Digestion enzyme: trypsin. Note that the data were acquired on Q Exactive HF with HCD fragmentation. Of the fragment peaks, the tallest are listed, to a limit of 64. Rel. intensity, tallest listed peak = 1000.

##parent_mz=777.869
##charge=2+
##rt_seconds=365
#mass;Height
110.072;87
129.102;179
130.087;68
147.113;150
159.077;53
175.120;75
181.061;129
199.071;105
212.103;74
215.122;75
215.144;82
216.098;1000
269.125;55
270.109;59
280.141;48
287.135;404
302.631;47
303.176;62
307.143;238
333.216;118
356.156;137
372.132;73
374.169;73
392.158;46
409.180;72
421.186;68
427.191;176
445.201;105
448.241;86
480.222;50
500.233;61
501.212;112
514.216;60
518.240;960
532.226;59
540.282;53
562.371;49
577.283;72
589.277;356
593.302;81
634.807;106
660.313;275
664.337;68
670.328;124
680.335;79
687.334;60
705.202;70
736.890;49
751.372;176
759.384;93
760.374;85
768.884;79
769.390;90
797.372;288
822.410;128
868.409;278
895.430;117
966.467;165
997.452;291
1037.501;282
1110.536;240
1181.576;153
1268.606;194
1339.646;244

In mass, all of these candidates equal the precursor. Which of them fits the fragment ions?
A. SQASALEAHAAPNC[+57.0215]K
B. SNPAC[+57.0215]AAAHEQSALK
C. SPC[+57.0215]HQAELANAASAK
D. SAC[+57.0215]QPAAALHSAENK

Choice A, SQASALEAHAAPNC[+57.0215]K.

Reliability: 0.99
Marked peaks: immonium H at 110.072, y1-H2O at 129.102, y1-NH3 at 130.087, y1 at 147.113, int(AS) at 159.077, b2-NH3 at 199.071, int(PN) at 212.103, b2 at 216.098, b3-H2O at 269.125, b3-NH3 at 270.109, int(AHA) at 280.141, b3 at 287.135, y2 at 307.143, b4-H2O at 356.156, int(PNC[+57.0215]) at 372.132, b4 at 374.169, int(EAHA) at 409.180, y3 at 421.186, b5-H2O at 427.191, b5 at 445.201, y4-NH3 at 501.212, y4 at 518.240, b6-H2O at 540.282, y5 at 589.277, y12++ at 634.807, y6 at 660.313, y13++ at 670.328, b7 at 687.334, y7 at 797.372, y8 at 868.409, b9 at 895.430, b10 at 966.467, y9 at 997.452, b11 at 1037.501, y10 at 1110.536, y11 at 1181.576, y12 at 1268.606, y13 at 1339.646